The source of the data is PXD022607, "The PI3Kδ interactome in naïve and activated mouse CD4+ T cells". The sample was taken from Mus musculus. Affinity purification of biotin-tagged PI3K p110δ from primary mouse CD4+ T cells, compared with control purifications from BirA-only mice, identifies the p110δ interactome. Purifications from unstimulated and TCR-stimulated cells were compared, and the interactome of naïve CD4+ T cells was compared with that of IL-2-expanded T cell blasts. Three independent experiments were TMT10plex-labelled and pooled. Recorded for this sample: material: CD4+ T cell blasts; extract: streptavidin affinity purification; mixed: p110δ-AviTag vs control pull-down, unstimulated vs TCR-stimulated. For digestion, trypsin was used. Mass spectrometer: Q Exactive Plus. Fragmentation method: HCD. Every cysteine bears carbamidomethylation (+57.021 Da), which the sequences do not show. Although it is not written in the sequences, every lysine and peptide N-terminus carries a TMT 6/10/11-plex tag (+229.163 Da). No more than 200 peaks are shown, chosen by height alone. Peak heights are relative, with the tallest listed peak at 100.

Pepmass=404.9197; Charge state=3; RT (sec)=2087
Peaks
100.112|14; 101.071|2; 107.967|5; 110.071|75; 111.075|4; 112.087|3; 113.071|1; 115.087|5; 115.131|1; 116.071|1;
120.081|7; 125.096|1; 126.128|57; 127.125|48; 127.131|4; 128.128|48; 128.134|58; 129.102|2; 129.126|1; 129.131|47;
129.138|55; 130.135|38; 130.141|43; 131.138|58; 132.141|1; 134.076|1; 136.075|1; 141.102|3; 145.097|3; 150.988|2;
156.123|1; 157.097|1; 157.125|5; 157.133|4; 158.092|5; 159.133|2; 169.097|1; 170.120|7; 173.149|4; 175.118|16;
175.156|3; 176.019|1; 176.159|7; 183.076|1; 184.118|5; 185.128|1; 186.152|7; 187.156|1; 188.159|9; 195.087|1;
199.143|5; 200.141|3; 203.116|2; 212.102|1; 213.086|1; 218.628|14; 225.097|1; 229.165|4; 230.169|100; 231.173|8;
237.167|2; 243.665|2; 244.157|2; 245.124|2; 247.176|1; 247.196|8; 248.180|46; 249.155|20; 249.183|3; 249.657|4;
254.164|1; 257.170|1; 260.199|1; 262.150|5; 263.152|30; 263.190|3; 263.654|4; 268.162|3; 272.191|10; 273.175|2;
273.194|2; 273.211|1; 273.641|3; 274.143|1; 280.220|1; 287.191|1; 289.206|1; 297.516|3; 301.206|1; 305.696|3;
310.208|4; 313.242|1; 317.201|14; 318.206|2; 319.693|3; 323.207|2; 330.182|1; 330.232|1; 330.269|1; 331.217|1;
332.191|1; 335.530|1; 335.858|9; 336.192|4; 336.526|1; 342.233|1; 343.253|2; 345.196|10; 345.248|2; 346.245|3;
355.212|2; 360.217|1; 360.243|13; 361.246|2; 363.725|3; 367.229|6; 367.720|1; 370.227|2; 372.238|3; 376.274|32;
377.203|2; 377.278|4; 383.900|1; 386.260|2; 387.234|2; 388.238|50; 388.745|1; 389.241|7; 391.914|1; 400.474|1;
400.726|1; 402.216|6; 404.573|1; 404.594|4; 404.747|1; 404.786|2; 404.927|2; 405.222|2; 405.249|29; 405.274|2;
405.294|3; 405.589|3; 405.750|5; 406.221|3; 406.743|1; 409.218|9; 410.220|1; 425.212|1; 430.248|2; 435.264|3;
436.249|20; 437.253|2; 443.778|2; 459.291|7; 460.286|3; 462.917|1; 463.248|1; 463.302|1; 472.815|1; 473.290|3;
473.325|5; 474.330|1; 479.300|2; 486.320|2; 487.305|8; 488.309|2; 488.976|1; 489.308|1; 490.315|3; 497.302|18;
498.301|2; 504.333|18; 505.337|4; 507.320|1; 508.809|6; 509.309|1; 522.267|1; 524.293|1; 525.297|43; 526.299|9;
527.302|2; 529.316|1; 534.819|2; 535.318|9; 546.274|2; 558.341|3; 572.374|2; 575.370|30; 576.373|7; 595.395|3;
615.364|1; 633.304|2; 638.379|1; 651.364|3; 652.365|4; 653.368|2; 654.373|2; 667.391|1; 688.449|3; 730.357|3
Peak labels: 230.17 whole tag; 110.07 immonium H; 131.14 reporter ion; 128.13 reporter ion; 126.13 reporter ion; 129.14 reporter ion; 388.24 b2; 128.13 reporter ion; 127.13 reporter ion; 129.13 reporter ion; 130.14 reporter ion; 525.30 b3; 130.14 reporter ion; 376.27 y1; 263.15 b3 2+; 575.37 y3; 497.30 a3; 504.33 y2; 317.20 b1; 360.24 a2; 526.30 b3 isotope; 231.17 whole tag isotope; 487.31 y2-NH3; 576.37 y3 isotope; 389.24 b2 isotope; 263.65 b3 2+ isotope; 111.08 immonium H isotope; 127.13 reporter ion; 377.28 y1 isotope; 505.34 y2 isotope; 319.69 b4 2+; 558.34 y3-NH3; 688.45 y4; 527.30 b3 2nd isotope; 498.30 a3 isotope; 101.07 immonium Q; 488.31 y2-NH3 isotope; 486.32 y2-H2O; 355.21 b5 2+; 370.23 b2-H2O; 318.21 b1 isotope; 361.25 a2 isotope; 244.16 y2-NH3 2+; 489.31 y2-NH3 2nd isotope; 132.14 reporter ion isotope; 289.21 a1; 129.13 reporter ion; 638.38 b4
Candidates, best first:
* SAHIAQK	confident
Modified residues: only the fixed ones; Molecular formula: C48[13C]8H95N13[15N]2O14; Monoisotopic mass: 1211.7392 Da; Error: -1.6 ppm; Protein: WD repeat-containing protein 46 (Wdr46, Q9Z0H1); Location: 61-67; Residues whose order the peaks leave open: none